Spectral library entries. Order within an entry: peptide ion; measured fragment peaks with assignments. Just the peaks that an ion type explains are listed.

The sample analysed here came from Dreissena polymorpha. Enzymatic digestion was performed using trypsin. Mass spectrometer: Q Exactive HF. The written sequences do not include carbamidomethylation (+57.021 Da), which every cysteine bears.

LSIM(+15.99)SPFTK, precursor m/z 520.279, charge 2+
74.061=6.2 "Imm-T"
84.081=16.2 "Imm-K-NH3"
86.097=100.0 "Imm-L/I"
104.053=3.7 "Imm-M"
120.081=15.1 "Imm-F"
129.102=14.2 "y1-H2O"
130.086=11.8 "y1-NH3"
147.113=18.9 "y1"
173.128=17.4 "a2"
201.123=12.4 "b2"
492.281=13.6 "y4"
579.311=14.6 "y5"
662.347=6.0 "y6-CH4SO"
726.349=9.6 "y6"
926.459=3.2 "y8"
Assignment confidence: 0.99

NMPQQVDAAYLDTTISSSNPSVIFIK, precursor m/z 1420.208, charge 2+
354.178=100.0 "int. PQQ"
397.242=11.3 "int. PSVI"
407.266=20.3 "y3"
453.246=42.3 "int. PQQV"
520.350=38.8 "y4"
568.273=67.9 "int. PQQVD"
698.315=38.8 "b6"
803.506=90.5 "y7"
955.444=16.3 "b9"
1091.610=35.4 "y10"
1178.638=81.7 "y11"
1291.702=15.3 "y12"
1392.796=17.3 "y13"
1493.804=44.9 "y14"
1608.847=50.3 "y15"
1721.933=61.2 "y16"
1956.035=22.0 "y18"
2142.088=16.7 "y20"
Assignment confidence: 0.99

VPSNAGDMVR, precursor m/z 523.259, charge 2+
87.055=3.8 "Imm-N"
112.087=6.3 "Imm-R-NH3"
157.097=23.4 "int. PS-CO"
158.093=3.0 "y1-NH3"
169.133=25.6 "a2"
175.119=24.7 "y1"
185.092=25.3 "int. PS"
197.128=15.0 "b2"
257.160=2.3 "y2-NH3"
274.187=5.8 "y2"
281.124=8.5 "int. PSN-H2O"
284.159=3.4 "b3"
299.136=13.2 "int. PSN"
370.169=5.7 "int. PSNA"
405.227=27.0 "y3"
464.716=2.4 "y9-H2O^2+"
465.211=9.4 "y9-NH3^2+"
473.724=47.4 "y9^2+"
520.254=6.9 "y4"
542.216=2.1 "int. PSNAGD"
577.275=38.5 "y5"
648.315=25.4 "y6"
745.326=7.5 "y7-NH3"
762.354=40.7 "y7"
831.374=7.2 "y8-H2O"
832.364=13.2 "y8-NH3"
849.387=100.0 "y8"
946.442=18.8 "y9"
Assignment confidence: 0.99

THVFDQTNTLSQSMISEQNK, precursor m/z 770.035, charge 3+
187.144=7.7 "int. TL-CO"
198.087=8.7 "int. TN-H2O"
215.139=8.7 "int. TL"
216.099=38.6 "int. TN"
239.114=89.1 "b2"
243.108=7.7 "int. QN"
244.091=19.3 "int. DQ"
261.155=28.9 "y2"
327.129=9.0 "int. DQT-H2O"
338.182=67.4 "b3"
345.140=9.7 "int. DQT"
371.203=19.7 "y3-H2O"
372.185=11.5 "y3-NH3"
389.213=11.7 "y3"
513.735=19.3 "b9-H2O^2+"
518.257=20.2 "y4"
522.743=26.0 "b9^2+"
588.265=10.1 "y5-NH3"
600.274=22.6 "b5"
605.290=100.0 "y5"
701.347=20.4 "y6-NH3"
718.372=43.8 "y6"
728.338=28.6 "b6"
811.377=10.9 "b7-H2O"
829.389=20.7 "b7"
849.415=35.6 "y7"
919.427=10.3 "y8-NH3"
936.451=41.0 "y8"
943.420=28.7 "b8"
1026.465=34.8 "b9-H2O"
1044.468=34.5 "b9"
1047.480=10.7 "y9-NH3"
1064.498=9.7 "y9"
1151.532=54.5 "y10"
1264.597=32.1 "y11"
Assignment confidence: 0.99

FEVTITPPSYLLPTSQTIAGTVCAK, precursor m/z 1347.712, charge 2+
187.144=4.5 "int. TI-CO"
201.123=6.1 "y2-NH3"
215.139=8.3 "int. TI"
249.123=13.7 "a2"
277.118=40.2 "b2"
282.144=5.0 "int. PPS"
298.176=5.3 "int. TIT-H2O"
316.186=9.9 "int. TIT"
376.186=15.4 "b3"
378.175=19.8 "y3"
459.223=27.9 "b4-H2O"
477.237=18.7 "b4"
515.248=5.6 "int. PTSQT"
558.291=20.3 "int. PPSYL"
562.323=4.9 "a5"
572.308=10.6 "b5-H2O"
578.290=6.3 "y5"
590.319=4.3 "b5"
628.330=5.6 "int. PTSQTI"
635.317=18.0 "y6"
671.375=34.9 "int. PPSYLL"
673.356=8.8 "b6-H2O"
691.366=8.3 "b6"
706.354=20.6 "y7"
819.440=6.5 "y8"
920.483=8.8 "y9"
993.520=4.1 "y19-H2O^2+"
1002.526=61.7 "y19^2+"
1048.546=4.0 "y10"
1135.575=9.2 "b10"
1315.671=7.0 "y13-H2O"
1333.676=100.0 "y13"
1446.760=22.9 "y14"
1559.844=11.5 "b14"
1722.917=5.3 "y16"
1809.942=7.8 "y17"
1907.003=14.0 "y18"
1986.037=6.9 "y19-H2O"
2004.034=85.3 "y19"
2105.083=13.5 "y20"
Assignment confidence: 0.99

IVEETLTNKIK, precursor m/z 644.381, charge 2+
102.055=6.2 "Imm-E"
129.103=35.8 "y1-H2O"
130.086=10.0 "y1-NH3"
147.113=15.0 "y1"
185.165=100.0 "a2"
187.143=2.4 "int. TL-CO"
201.123=7.3 "int. VE-CO"
213.086=3.3 "int. ET-H2O"
213.160=35.2 "b2"
215.139=6.4 "int. TL"
216.098=2.5 "int. TN"
229.119=10.8 "int. VE"
231.097=2.5 "int. ET"
241.082=2.8 "int. EE-H2O"
243.143=7.5 "int. NK"
259.090=5.4 "int. EE"
260.197=7.1 "y2"
342.129=5.8 "int. EET-H2O"
342.201=3.5 "b3"
344.191=6.1 "int. TNK"
360.139=2.7 "int. EET"
388.290=3.1 "y3"
502.332=7.8 "y4"
529.298=9.2 "y9-H2O^2+"
538.306=5.8 "y9^2+"
587.840=6.4 "y10^2+"
603.384=15.3 "y5"
716.467=11.9 "y6"
817.515=21.0 "y7"
946.554=22.0 "y8"
1057.596=11.4 "y9-H2O"
1058.576=7.6 "y9-NH3"
1075.601=48.1 "y9"
1174.670=10.1 "y10"
Assignment confidence: 0.99